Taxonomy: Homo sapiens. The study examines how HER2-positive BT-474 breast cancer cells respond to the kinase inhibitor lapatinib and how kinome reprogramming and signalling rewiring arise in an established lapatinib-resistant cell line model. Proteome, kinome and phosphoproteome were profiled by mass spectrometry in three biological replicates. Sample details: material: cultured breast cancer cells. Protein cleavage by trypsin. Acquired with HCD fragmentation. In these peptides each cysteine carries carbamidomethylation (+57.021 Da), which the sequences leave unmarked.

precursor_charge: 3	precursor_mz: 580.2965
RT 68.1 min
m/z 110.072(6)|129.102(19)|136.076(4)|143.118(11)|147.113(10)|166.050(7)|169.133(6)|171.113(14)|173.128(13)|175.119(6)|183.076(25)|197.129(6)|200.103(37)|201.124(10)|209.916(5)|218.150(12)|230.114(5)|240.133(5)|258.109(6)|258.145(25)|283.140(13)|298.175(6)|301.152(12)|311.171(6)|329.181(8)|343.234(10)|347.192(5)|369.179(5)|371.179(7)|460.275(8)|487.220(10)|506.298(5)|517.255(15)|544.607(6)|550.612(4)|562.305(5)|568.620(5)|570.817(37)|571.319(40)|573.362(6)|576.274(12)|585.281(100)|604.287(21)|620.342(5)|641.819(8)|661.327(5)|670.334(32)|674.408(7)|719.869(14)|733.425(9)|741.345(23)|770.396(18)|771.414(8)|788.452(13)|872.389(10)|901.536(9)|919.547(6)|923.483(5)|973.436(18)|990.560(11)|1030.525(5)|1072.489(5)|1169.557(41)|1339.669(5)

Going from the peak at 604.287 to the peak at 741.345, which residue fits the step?
The distance between the peaks is 137.058, which fits the residue mass of histidine (H), 137.059.

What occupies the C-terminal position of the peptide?
That is arginine (R).

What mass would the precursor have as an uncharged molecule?
The expression (m/z − 1.00728) × 3 evaluates to 1737.868 Da.

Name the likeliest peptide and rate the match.
1) AQTVGLPVTMHSPNMR	99%

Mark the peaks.
175.119 → y1
517.255 → y4
604.287 → y5
741.345 → y6
371.179 → y6(2+)
872.389 → y7
973.436 → y8
487.220 → y8(2+)
1169.557 → y10
585.281 → y10(2+)
641.819 → y11(2+)
1339.669 → y12
670.334 → y12(2+)
719.869 → y13(2+)
770.396 → y14(2+)
200.103 → b2
301.152 → b3
576.274 → y10-18(2+)
661.327 → y12-18(2+)
183.076 → b2-17
283.140 → b3-18
143.118 → GL-28 internal
169.133 → PV-28 internal
171.113 → GL internal
173.128 → TV-28 internal
197.129 → PV internal
201.124 → TV internal
230.114 → QT internal
240.133 → TVG-18 internal
258.145 → TVG internal
298.175 → PVT internal
311.171 → QTV-18 internal
329.181 → QTV internal
110.072 → imm H
Probable co-eluting peptide: QEINTLLEAK (2+), giving y1 147.113, y2 218.150, b2 258.109, y3 347.192, y4 460.275, y5 573.362, y6 674.408, y7 788.452, y8 901.536